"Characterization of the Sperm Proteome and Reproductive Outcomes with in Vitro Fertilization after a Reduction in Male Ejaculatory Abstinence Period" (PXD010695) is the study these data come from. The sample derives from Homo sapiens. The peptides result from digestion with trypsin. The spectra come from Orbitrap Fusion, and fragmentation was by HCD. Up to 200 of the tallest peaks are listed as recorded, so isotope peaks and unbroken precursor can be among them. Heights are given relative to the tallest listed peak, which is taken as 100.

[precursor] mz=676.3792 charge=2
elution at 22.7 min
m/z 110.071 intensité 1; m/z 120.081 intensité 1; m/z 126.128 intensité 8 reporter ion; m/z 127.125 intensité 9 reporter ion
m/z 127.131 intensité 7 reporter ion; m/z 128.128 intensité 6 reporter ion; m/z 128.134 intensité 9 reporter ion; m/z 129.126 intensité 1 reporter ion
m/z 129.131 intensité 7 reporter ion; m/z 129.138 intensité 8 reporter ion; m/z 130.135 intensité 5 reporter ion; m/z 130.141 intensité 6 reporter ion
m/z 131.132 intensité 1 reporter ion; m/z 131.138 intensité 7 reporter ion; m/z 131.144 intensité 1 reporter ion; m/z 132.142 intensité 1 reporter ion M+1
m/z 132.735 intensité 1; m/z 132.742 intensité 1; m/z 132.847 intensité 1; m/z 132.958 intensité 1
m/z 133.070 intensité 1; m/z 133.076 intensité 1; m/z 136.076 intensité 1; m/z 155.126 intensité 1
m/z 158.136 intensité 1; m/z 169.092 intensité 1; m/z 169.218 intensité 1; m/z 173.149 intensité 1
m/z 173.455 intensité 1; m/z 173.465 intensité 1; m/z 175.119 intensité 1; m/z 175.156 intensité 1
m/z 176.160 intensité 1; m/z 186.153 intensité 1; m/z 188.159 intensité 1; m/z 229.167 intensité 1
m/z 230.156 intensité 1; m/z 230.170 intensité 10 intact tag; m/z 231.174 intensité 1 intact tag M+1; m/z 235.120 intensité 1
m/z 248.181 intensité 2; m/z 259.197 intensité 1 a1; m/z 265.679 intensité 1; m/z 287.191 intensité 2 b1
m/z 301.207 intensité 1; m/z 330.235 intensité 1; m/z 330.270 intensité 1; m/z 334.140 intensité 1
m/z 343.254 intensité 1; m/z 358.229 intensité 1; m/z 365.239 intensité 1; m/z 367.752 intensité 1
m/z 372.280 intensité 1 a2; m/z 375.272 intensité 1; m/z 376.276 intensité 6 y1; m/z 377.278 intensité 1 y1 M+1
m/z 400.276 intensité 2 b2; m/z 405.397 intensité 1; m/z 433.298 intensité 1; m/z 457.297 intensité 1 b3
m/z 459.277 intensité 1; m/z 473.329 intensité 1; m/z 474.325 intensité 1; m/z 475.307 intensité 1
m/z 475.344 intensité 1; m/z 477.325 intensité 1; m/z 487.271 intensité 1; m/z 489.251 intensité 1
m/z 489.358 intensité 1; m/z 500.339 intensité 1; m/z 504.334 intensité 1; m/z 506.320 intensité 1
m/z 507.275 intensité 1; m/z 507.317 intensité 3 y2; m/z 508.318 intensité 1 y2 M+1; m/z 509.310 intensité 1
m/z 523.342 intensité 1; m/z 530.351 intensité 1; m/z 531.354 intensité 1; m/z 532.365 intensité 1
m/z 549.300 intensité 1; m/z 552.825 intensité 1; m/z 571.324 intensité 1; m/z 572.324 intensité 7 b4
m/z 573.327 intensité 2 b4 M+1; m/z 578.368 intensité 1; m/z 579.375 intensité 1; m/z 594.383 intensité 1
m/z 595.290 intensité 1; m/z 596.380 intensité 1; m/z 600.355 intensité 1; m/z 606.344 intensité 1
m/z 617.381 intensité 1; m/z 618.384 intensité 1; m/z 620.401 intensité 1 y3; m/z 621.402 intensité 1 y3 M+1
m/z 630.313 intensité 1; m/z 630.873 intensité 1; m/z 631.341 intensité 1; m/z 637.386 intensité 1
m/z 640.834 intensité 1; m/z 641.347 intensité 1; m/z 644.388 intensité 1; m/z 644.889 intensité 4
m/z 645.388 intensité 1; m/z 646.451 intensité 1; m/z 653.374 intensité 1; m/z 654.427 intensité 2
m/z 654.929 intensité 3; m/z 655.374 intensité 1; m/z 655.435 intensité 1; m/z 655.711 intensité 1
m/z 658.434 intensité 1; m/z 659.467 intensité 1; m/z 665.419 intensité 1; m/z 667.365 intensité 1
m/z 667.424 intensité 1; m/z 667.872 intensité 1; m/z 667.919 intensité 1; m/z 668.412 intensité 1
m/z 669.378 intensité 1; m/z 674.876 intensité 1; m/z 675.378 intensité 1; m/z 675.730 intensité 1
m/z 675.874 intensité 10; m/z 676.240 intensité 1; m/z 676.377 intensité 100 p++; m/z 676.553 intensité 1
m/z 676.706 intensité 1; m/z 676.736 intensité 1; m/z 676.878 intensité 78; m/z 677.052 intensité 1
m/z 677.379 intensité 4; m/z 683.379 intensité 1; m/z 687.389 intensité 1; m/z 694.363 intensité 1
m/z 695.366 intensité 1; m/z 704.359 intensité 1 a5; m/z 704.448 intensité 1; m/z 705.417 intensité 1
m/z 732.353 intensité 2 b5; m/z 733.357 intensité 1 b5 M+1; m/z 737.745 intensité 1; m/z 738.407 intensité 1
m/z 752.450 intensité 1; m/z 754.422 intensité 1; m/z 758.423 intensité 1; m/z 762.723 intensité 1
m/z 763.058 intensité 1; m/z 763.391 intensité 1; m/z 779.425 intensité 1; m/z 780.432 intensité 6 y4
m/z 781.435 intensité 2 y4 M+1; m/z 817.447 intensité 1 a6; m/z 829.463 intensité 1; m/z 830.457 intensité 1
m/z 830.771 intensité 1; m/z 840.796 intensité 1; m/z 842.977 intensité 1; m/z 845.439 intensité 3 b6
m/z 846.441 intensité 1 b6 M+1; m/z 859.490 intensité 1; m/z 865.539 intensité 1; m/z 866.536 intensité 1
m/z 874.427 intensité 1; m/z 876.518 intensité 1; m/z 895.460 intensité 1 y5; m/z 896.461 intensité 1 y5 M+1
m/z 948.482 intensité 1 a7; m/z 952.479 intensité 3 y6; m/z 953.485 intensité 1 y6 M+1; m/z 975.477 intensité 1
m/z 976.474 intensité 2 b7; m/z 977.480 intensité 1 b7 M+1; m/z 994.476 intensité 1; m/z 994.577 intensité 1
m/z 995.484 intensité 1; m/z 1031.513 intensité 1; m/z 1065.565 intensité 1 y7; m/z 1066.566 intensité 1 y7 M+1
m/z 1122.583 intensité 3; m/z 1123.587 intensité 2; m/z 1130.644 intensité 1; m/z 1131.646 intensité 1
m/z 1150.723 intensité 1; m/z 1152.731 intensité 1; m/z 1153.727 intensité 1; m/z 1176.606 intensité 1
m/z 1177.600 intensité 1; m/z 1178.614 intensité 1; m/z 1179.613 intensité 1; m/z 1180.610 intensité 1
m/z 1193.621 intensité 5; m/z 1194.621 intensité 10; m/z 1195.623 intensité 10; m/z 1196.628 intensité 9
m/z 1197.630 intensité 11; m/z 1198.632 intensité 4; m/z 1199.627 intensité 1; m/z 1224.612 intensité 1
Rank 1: [+229.1629]-GLGDC[+57.0215]IMK[+229.1629], probability 99%
Modified residues: a TMT 6/10/11-plex tag on the N-terminus, carbamidomethylation on C5 and a TMT 6/10/11-plex tag on K8; Molecular formula: C52[13C]8H104N12[15N]2O16S2; Protein match: ADP/ATP translocase 4 (SLC25A31, Q9H0C2); Position in protein: 168-175; Taxon: Homo sapiens; Measured neutral mass: 1350.744 Da; Residues the ladder does not order: none
Further peaks fit a co-eluting peptide: [+229.1629]-QEISAAFK[+229.1629], 2+, precursor 676.40. Ions: b2 487.271, y2 523.342, y3 594.383, b3 600.355, y4 665.419, b4 687.389, y5 752.450, b5 758.423, b6 829.463, y6 865.539, y7 994.577